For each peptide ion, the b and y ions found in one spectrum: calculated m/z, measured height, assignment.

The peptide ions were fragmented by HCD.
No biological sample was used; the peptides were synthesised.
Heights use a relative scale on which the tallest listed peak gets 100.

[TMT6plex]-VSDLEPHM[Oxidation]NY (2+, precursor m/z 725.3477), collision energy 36
Ion at 1007.536, int. 3 b7
Ion at 870.477, int. 14 b6
Ion at 773.424, int. 100 b5
Ion at 677.271, int. 4 y5
Ion at 644.382, int. 30 b4
Ion at 580.218, int. 3 y4
Ion at 577.789, int. 1 b8(2+)
Ion at 531.298, int. 47 b3
Ion at 504.272, int. 15 b7(2+)
Ion at 443.159, int. 2 y3
Ion at 416.271, int. 3 b2
Ion at 329.239, int. 6 b1
Ion at 296.124, int. 1 y2

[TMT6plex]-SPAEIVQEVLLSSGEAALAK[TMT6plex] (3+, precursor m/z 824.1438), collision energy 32
Ion at 1495.857, int. 6 b12
Ion at 1408.825, int. 18 b11
Ion at 1295.741, int. 35 b10
Ion at 1182.657, int. 29 b9
Ion at 1175.683, int. 15 y10
Ion at 1083.588, int. 29 b8
Ion at 1062.599, int. 44 y9
Ion at 975.567, int. 37 y8
Ion at 954.546, int. 21 b7
Ion at 888.535, int. 44 y7
Ion at 831.514, int. 15 y6
Ion at 826.487, int. 55 b6
Ion at 727.419, int. 44 b5
Ion at 702.471, int. 40 y5
Ion at 631.434, int. 55 y4
Ion at 614.335, int. 13 b4
Ion at 560.397, int. 63 y3
Ion at 447.313, int. 100 y2
Ion at 376.276, int. 84 y1

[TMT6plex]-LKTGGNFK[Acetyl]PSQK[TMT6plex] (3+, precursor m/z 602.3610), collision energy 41
Ion at 1117.657, int. 2 b8
Ion at 947.551, int. 15 b7
Ion at 858.525, int. 3 y5
Ion at 800.483, int. 17 b6
Ion at 688.419, int. 100 y4
Ion at 686.440, int. 8 b5
Ion at 629.418, int. 3 b4
Ion at 591.366, int. 34 y3
Ion at 572.397, int. 4 b3
Ion at 504.334, int. 18 y2
Ion at 474.279, int. 1 b7(2+)
Ion at 471.349, int. 15 b2
Ion at 376.276, int. 39 y1
Ion at 344.713, int. 9 y4(2+)

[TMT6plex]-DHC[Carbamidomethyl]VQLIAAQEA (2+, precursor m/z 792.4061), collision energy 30
Ion at 1237.656, int. 8 b9
Ion at 1166.619, int. 11 b8
Ion at 1095.582, int. 17 b7
Ion at 982.498, int. 23 b6
Ion at 869.414, int. 18 b5
Ion at 747.882, int. 5 b11(2+)
Ion at 741.355, int. 14 b4
Ion at 683.361, int. 3 b10(2+)
Ion at 642.287, int. 7 b3
Ion at 619.332, int. 7 b9(2+)
Ion at 602.314, int. 1 y6
Ion at 583.813, int. 31 b8(2+)
Ion at 548.295, int. 28 b7(2+)
Ion at 491.753, int. 100 b6(2+)
Ion at 489.230, int. 1 y5
Ion at 482.256, int. 6 b2
Ion at 418.193, int. 2 y4
Ion at 347.156, int. 6 y3
Ion at 345.197, int. 6 b1
Ion at 219.098, int. 2 y2